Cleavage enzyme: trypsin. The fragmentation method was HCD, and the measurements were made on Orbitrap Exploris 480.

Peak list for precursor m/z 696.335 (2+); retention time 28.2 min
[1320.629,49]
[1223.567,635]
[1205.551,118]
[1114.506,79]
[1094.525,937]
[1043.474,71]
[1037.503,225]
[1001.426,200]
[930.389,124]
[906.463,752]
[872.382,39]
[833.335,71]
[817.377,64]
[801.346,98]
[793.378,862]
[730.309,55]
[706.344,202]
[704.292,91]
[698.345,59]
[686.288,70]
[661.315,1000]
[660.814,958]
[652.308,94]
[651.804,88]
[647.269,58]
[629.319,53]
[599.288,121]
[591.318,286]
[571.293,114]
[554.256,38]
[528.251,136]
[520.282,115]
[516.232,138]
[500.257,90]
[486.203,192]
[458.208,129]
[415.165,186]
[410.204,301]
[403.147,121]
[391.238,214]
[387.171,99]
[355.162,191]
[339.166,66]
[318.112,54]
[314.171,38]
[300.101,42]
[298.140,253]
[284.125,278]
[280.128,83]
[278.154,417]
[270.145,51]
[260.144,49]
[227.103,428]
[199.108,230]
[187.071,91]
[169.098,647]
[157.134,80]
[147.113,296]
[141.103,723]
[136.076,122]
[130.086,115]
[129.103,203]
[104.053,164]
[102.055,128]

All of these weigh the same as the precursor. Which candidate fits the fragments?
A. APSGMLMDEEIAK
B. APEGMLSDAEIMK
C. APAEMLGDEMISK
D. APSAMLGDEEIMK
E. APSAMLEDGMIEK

The answer is B. Count of matched b and y ions: 5 for A, 22 for B, 5 for C, 13 for D and 9 for E.

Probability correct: 99%
Annotated peaks: {"147.113": "y1", "278.154": "y2", "391.238": "y3", "520.282": "y4", "591.318": "y5", "706.344": "y6", "793.378": "y7", "906.463": "y8", "1037.503": "y9", "1094.525": "y10", "1223.567": "y11", "1320.629": "y12", "660.814": "y12++", "169.098": "b2", "298.140": "b3", "355.162": "b4", "486.203": "b5", "599.288": "b6", "801.346": "b8", "872.382": "b9", "1001.426": "b10", "1114.506": "b11", "129.103": "y1-H2O", "130.086": "y1-NH3", "260.144": "y2-H2O", "1205.551": "y11-H2O", "651.804": "y12-H2O++", "280.128": "b3-H2O", "141.103": "a2", "270.145": "a3", "458.208": "a5", "571.293": "a6", "187.071": "int(EG)", "199.108": "int(PE-CO)", "227.103": "int(PE)", "284.125": "int(PEG)", "300.101": "int(EGM-H2O)", "314.171": "int(AEI)", "318.112": "int(EGM)", "403.147": "int(SDAE)", "415.165": "int(PEGM)", "528.251": "int(PEGML)", "102.055": "Imm-E", "104.053": "Imm-M", "652.308": "y12-H2O++ iso1", "661.315": "y12++ iso1"}